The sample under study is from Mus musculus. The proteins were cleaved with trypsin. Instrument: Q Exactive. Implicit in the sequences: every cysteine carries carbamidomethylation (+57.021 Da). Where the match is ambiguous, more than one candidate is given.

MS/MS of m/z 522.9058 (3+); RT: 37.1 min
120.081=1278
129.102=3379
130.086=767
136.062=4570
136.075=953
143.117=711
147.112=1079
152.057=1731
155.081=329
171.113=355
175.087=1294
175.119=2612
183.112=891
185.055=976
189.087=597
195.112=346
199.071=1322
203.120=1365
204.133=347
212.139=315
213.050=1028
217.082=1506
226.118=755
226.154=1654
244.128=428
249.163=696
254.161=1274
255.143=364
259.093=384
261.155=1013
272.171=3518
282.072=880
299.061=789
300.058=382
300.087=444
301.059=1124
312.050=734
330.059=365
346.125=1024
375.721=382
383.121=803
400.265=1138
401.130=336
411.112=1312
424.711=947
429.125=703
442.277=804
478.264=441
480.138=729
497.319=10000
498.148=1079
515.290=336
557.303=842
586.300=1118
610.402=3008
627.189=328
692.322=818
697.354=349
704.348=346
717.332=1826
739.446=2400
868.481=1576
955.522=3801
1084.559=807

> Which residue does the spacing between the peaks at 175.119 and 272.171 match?
Measured gap 97.052 versus residue mass 97.053: a match to proline (P).

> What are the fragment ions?
175.119 y1 +R, 272.171 y2 +P, 400.265 y3 +K, 497.319 y4 +P, 249.163 y4(2+), 610.402 y5 +L, 739.446 y6 +E, 868.481 y7 +E, 955.522 y8 +S, 478.264 y8(2+), 1084.559 y9 +E, 586.300 y10(2+) +S, 254.161 y2-H2O, 255.143 y2-NH3, 183.112 b2-H3PO4, 189.087 internal SE-CO, 199.071 internal SE-H2O, 217.082 internal SE, 226.154 internal PK, 259.093 internal EE, 346.125 internal ESE

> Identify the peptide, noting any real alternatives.
IS(ph)DSESEELPKPR (near certain)

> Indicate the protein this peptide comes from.
Protein IWS1 homolog (Iws1, Q8C1D8), residues 182 to 194.